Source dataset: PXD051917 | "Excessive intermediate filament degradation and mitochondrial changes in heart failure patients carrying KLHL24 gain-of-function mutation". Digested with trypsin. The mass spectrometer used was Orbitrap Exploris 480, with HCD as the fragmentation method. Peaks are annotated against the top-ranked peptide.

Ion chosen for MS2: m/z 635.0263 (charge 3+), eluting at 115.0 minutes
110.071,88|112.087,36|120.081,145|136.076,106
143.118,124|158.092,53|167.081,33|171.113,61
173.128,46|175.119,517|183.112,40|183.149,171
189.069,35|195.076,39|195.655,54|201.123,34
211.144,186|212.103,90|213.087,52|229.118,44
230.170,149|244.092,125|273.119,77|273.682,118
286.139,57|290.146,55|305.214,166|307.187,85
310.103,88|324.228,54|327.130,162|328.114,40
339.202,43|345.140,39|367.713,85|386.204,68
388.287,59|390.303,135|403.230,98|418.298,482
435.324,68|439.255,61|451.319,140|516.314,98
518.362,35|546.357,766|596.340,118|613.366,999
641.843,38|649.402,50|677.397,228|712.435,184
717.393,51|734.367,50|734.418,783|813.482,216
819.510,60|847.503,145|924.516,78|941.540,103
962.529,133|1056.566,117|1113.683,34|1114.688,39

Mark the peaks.
112.087 immonium R-NH3
143.118 internal-GI-CO
158.092 y1-NH3
171.113 internal-GI
173.128 internal-TV-CO
175.119 y1
183.112 internal-TV-H2O
183.149 internal-PL-CO
189.069 internal-MG
201.123 internal-TV
211.144 internal-PL
229.118 internal-ID
244.092 internal-DQ
273.119 y2-NH3
286.139 internal-GID
290.146 y2
305.214 tag ion
307.187 y5++
324.228 internal-PLL
327.130 internal-DQT-H2O
345.140 internal-DQT
386.204 y3-NH3
390.303 a1
403.230 y3
418.298 b1
439.255 internal-PLLD
516.314 y4
518.362 a2
546.357 b2
596.340 y5-NH3
613.366 y5
649.402 a3
677.397 b3
712.435 y6
717.393 b4-NH3
734.418 b4
813.482 y7
819.510 a5
847.503 b5
924.516 y8-NH3
941.540 y8
962.529 b6
1056.566 y9

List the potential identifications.
[TMTpro]-IQMGIDQTVPLLDR - almost certain

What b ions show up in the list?
b1, b2, b3, b4, b5 and b6.